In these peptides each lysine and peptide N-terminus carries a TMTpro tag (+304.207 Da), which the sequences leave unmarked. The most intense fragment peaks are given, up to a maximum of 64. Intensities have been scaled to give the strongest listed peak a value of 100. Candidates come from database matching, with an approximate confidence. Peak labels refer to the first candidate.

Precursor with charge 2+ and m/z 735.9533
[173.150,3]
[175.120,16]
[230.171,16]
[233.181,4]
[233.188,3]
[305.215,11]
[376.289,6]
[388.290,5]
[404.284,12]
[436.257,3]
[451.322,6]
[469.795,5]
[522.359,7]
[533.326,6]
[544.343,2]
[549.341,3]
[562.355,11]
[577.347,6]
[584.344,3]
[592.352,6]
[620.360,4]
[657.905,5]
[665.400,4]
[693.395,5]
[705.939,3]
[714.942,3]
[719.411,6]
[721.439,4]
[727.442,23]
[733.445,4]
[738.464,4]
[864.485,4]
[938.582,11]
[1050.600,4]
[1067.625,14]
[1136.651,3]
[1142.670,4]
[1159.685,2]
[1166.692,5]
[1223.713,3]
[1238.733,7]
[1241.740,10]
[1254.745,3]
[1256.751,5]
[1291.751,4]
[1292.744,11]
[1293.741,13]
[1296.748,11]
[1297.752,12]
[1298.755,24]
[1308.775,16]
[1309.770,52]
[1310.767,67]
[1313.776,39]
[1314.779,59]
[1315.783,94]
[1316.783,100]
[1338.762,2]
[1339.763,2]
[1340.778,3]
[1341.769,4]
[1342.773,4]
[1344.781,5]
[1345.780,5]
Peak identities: 727.442 is p-NH3 2+, 175.120 is y1, 1067.625 is y6, 404.284 is b1, 305.215 is intact tag, 938.582 is y5, 533.326 is b2, 376.289 is a1, 469.795 is y5 2+, 620.360 is b3, 864.485 is b5, 721.439 is y3-NH3, 733.445 is b4, 738.464 is y3, 1050.600 is y6-NH3
Best hit: VESIMKR (0.99)
Elemental formula: C52[13C]14H117N13[15N]4O17S
Precursor error: +2.4 ppm
Share of listed intensity explained: 16%
From protein: V-type proton ATPase catalytic subunit A (Atp6v1a, P50516)
Organism: Mus musculus
Observed mass: 1469.892 Da
Order taken from the database: none

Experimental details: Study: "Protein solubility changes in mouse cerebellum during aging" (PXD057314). The sample comes from Mus musculus. Conditions of this sample: run type: fraction series; material: cerebellum; fraction: 20. The peptides come from proteins digested with trypsin. Run on Orbitrap Exploris 480, fragmented with HCD.